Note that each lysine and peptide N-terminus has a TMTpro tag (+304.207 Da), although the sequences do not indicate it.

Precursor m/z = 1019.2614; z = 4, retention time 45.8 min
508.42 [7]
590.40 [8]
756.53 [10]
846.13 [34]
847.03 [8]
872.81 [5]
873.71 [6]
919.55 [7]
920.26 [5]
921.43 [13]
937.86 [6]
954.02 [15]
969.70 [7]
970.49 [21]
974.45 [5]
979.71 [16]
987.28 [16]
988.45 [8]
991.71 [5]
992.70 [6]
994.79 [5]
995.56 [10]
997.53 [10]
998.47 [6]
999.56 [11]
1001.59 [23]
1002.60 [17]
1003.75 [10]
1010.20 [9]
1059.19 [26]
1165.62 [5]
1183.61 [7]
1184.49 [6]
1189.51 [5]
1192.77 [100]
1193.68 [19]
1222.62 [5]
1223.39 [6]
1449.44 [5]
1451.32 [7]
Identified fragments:
mz,ion
508.42,y2
756.53,y4
919.55,y5
846.13,y13^2+
979.71,y16^2+
1165.62,y19^2+
937.86,b11^2+
1059.19,b13^2+
1192.77,b16^2+
970.49,y16-H2O^2+
1183.61,b16-H2O^2+
Best candidate: EAEYEESVAKEDQPAVPGETQGDSYFTGK
Est. probability: 90%
Next best: none found
Modified residues: only the fixed ones
Calculated mass: 4073.0211 Da
Precursor error: -1.1 ppm
Bond coverage: 7 of 28
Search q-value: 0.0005
From protein: WD repeat-containing protein 3 (WDR3, Q9UNX4)
Protein's organism: Homo sapiens
Measured neutral mass: 4073.016 Da

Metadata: The sample under study is from Homo sapiens. Sample details: strain: HEK293T; material: cultured cells; extract: AHA-labelled newly synthesized proteins, streptavidin enrichment. Digest: trypsin. Fragmentation by CID; spectra measured on Orbitrap Fusion Lumos. The fragment scans are low resolution (about ±0.5 m/z).